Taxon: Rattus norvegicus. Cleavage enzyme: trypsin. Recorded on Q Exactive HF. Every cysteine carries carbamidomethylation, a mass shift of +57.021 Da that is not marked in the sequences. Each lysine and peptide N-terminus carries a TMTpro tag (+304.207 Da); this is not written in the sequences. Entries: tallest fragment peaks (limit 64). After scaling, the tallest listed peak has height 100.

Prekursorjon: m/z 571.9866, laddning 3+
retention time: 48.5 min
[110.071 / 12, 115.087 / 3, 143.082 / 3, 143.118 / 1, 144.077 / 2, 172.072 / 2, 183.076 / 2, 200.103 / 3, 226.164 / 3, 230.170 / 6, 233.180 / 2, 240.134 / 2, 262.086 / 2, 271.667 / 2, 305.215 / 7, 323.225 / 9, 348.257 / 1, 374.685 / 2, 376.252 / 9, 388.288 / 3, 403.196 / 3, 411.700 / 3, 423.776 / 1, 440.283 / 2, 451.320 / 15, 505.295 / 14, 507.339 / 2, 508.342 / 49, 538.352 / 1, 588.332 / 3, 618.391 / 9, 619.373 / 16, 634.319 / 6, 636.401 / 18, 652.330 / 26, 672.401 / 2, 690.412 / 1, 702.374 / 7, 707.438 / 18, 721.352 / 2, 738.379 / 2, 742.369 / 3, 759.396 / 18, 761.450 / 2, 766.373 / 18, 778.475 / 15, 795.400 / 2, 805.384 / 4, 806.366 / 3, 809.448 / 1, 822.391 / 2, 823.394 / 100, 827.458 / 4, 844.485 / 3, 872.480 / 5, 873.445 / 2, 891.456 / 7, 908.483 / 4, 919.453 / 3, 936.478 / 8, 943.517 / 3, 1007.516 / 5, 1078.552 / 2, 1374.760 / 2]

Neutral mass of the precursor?
1712.938 Da = 3 × (m/z − 1.00728).

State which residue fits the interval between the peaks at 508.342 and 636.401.
A difference of 128.059 is observed; it matches glutamine (Q), residue mass 128.059.

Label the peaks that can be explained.
y_1 451.320
y_1^2 226.164
y_2 508.342
y_3 636.401
y_4 707.438
y_5 778.475
b_1 376.252
b_2 505.295
b_3 652.330
b_4 766.373
b_5 823.394
b_6 936.478
b_7 1007.516
b_8 1078.552
y_3-H2O 618.391
y_3-NH3 619.373
y_4-NH3 690.412
y_5-NH3 761.450
b_3-CH4SO 588.332
b_3-H2O 634.319
b_4-CH4SO 702.374
b_5-CH4SO 759.396
b_5-H2O 805.384
b_5-NH3 806.366
b_6-CH4SO 872.480
b_6-NH3 919.453
b_7-CH4SO 943.517
a_1 348.257
a_4 738.379
a_5 795.400
a_6 908.483
internal AA-CO 115.087
internal AA 143.082
internal NG-CO 144.077
internal NG 172.072
internal AQ 200.103
internal M(ox)N 262.086
tag ion 305.215

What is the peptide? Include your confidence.
AEM(ox)NGLAAQGK (0.99)

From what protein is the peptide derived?
Fructose-bisphosphate aldolase C (Aldoc, P09117), residues 332 to 342.